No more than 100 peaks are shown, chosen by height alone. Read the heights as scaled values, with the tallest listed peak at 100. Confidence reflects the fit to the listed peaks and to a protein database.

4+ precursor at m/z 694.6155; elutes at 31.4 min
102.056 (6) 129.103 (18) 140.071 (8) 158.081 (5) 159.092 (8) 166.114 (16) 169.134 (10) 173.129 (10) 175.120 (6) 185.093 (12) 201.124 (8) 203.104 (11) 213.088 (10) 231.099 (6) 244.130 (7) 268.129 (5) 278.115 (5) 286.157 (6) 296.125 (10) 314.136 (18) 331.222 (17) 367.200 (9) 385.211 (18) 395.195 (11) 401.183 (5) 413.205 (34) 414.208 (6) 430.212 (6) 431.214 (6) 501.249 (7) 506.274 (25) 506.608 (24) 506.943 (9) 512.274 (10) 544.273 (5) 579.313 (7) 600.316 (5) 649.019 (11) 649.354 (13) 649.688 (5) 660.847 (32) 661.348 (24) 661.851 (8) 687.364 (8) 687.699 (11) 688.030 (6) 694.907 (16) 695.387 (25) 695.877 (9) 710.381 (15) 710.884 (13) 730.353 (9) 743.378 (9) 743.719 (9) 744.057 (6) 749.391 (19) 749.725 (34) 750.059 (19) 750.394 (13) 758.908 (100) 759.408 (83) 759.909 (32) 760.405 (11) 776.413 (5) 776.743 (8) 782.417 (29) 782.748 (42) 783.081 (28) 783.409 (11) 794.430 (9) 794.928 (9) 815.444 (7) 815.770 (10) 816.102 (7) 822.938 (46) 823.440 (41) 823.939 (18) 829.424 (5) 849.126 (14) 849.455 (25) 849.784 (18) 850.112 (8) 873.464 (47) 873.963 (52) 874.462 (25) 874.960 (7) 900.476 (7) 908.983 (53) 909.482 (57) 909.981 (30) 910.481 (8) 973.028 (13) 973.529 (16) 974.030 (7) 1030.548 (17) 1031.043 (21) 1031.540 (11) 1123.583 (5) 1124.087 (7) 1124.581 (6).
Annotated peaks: 102.06: a1 | 159.09: immonium W | 166.11: y2^2+ | 173.13: TV-CO internal | 175.12: y1 | 201.12: TV internal | 203.10: a2 | 213.09: b2-H2O | 231.10: b2 | 244.13: DK internal | 278.12: YN internal | 286.16: VW internal | 314.14: b3-H2O | 331.22: y2 | 401.18: VWD internal | 413.21: b4-H2O | 414.21: b4-H2O 13C | 430.21: WDK internal | 501.25: WDKA internal | 506.27: y12^3+ | 506.61: y12^3+ 13C | 506.94: y12^3+ 13C2 | 512.27: b5-H2O | 579.31: y9^2+ | 649.02: y17^3+ | 649.35: y17^3+ 13C | 649.69: y17^3+ 13C2 | 660.85: y10^2+ | 661.35: y10^2+ 13C | 661.85: y10^2+ 13C2 | 687.36: y18^3+ | 687.70: y18^3+ 13C | 688.03: y18^3+ 13C2 | 710.38: y11^2+ | 710.88: y11^2+ 13C | 749.39: y19^3+ | 749.73: y19^3+ 13C | 750.06: y19^3+ 13C2 | 750.39: y19^3+ 13C3 | 758.91: y12^2+ | 759.41: y12^2+ 13C | 759.91: y12^2+ 13C2 | 760.41: y12^2+ 13C3 | 782.42: y20^3+ | 782.75: y20^3+ 13C | 783.08: y20^3+ 13C2 | 783.41: y20^3+ 13C3 | 794.43: y13^2+ | 794.93: y13^2+ 13C | 815.44: y21^3+ | 822.94: y14^2+ | 823.44: y14^2+ 13C | 823.94: y14^2+ 13C2 | 849.13: y22^3+ | 849.46: y22^3+ 13C | 849.78: y22^3+ 13C2 | 850.11: y22^3+ 13C3 | 873.46: y15^2+ | 873.96: y15^2+ 13C | 874.46: y15^2+ 13C2 | 874.96: y15^2+ 13C3 | 900.48: y16-NH3^2+ | 908.98: y16^2+ | 909.48: y16^2+ 13C | 909.98: y16^2+ 13C2 | 910.48: y16^2+ 13C3 | 973.03: y17^2+ | 973.53: y17^2+ 13C | 974.03: y17^2+ 13C2 | 1030.55: y18^2+ | 1031.04: y18^2+ 13C | 1031.54: y18^2+ 13C2 | 1123.58: y19^2+ | 1124.09: y19^2+ 13C | 1124.58: y19^2+ 13C2
Putative peptide: ETTVVWDKATGAPVYNAIVWQDRR
Match confidence: 99%
Lower-ranked matches: -
Mods: none; Formula: C125H191N35O37; Mass error: +6.8 ppm; Intensity explained: 86%; Backbone bonds with an ion: 16 of 23; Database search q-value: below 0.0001; Protein's organism: Nitratidesulfovibrio vulgaris; Neutral mass: 2774.433 Da; Residues whose order the peaks leave open: E1-T2, N16-D22

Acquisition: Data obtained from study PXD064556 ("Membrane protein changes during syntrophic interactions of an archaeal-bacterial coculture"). The study covers Nitratidesulfovibrio vulgaris str. Hildenborough and Methanococcus maripaludis S2. Sample conditions: material: whole cells; medium: CCMA medium, anaerobic, 37 °C; time: stationary phase. The peptides result from digestion with trypsin. Tandem mass spectra were obtained on Orbitrap Exploris 480 by means of HCD fragmentation.